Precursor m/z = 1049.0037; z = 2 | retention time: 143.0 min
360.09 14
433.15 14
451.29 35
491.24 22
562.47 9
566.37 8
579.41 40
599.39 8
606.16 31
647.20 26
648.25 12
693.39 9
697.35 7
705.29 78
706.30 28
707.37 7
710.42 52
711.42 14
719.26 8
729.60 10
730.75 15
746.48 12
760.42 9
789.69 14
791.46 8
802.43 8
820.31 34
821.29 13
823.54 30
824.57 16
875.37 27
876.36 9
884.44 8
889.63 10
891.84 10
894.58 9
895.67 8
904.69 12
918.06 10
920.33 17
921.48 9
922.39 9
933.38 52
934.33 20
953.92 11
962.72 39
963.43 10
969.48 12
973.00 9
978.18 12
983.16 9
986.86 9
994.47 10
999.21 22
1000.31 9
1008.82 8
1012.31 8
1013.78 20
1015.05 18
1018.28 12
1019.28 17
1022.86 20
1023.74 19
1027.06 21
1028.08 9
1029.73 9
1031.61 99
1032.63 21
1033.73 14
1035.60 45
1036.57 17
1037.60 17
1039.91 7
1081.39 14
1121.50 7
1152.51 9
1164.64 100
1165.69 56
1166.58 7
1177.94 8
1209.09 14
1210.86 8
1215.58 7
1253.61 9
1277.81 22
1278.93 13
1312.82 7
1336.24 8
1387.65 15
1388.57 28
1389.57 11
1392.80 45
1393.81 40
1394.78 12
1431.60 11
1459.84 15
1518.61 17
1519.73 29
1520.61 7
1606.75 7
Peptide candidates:
1) [+42.0106]-MEGMDVDLDPELMQK[+304.2071], very strong, 99%
Molecular formula: C82[13C]7H146N18[15N]2O31S3
Calculated monoisotopic mass: 2095.9801 Da
Precursor mass error: +6.1 ppm
Explained intensity: 52%
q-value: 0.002
Protein match: Protein ILRUN (ILRUN, Q9H6K1)
Protein positions: 1-15
Taxon: Homo sapiens
Labelled peaks:
* 1164.64 = y7+
* 1031.61 = y6-H2O+
* 705.29 = b6+
* 1165.69 = y7+ isotope
* 710.42 = y3+
* 933.38 = b8+
* 1392.80 = y9+
* 579.41 = y2+
* 1393.81 = y9+ isotope
* 962.72 = y14++
* 451.29 = y1+
* 820.31 = b7+
* 606.16 = b5+
* 823.54 = y4+
* 706.30 = b6+ isotope
* 1277.81 = y8+
* 491.24 = b4+
* 934.33 = b8+ isotope
* 1518.61 = b13+
* 824.57 = y4+ isotope
* 1387.65 = b12+
* 360.09 = b3+
* 711.42 = y3+ isotope
* 821.29 = b7+ isotope
* 1278.93 = y8+ isotope
* 746.48 = y10++
* 693.39 = y3-NH3+
* 802.43 = b7-H2O+
* 1039.91 = precursor-H2O++
* 1606.75 = y11+
* 697.35 = y9++

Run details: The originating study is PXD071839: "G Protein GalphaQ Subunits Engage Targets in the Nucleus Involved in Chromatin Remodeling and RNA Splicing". Species of origin: Homo sapiens. The sample: strain: HEK293A; material: cells; extract: streptavidin pulldown of biotinylated proteins; multiplexed conditions: Galphaq(Q209L)-TurboID, Galphaq(wild type)-TurboID, TurboID-CaaX control. Proteolysis was carried out with trypsin. MS/MS on Orbitrap Fusion, fragmentation by CID. Fragments were measured at unit resolution, so match them within 0.5 m/z.